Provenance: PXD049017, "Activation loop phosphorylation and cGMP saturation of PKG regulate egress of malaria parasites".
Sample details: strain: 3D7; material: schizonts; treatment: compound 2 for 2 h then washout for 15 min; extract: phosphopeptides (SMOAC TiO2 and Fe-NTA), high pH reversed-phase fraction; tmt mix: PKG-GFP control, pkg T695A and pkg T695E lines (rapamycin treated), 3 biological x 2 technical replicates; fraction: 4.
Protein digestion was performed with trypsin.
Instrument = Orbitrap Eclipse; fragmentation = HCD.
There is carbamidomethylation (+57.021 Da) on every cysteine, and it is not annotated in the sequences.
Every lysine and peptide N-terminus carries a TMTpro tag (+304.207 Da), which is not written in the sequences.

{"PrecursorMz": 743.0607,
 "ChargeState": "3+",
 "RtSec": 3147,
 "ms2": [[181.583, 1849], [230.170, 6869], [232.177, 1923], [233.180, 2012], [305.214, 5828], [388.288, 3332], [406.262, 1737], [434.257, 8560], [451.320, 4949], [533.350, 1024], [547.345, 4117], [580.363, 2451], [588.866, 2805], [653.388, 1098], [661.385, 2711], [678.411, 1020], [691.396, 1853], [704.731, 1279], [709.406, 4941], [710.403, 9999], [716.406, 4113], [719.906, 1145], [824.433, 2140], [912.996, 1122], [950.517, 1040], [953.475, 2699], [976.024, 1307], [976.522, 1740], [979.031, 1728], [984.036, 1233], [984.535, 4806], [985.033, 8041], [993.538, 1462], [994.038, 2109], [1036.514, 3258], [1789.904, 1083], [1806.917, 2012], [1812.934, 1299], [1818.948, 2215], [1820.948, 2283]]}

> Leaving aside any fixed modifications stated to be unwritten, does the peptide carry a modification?
Yes; phosphorylation on T5.

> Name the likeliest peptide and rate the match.
1. EINKT[Phospho]EDEEK (very high, 99%)

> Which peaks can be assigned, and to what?
710.403 [precursor-H3PO4+++] | 434.257 [b1] | 305.214 [cleaved tag] | 451.320 [y1] | 709.406 [y3] | 547.345 [b2] | 1036.514 [y6-H3PO4] | 588.866 [b5-H3PO4++] | 661.385 [b3] | 953.475 [y5] | 580.363 [y2] | 824.433 [y4] | 691.396 [y3-H2O] | 406.262 [a1] | 653.388 [b6-H3PO4++]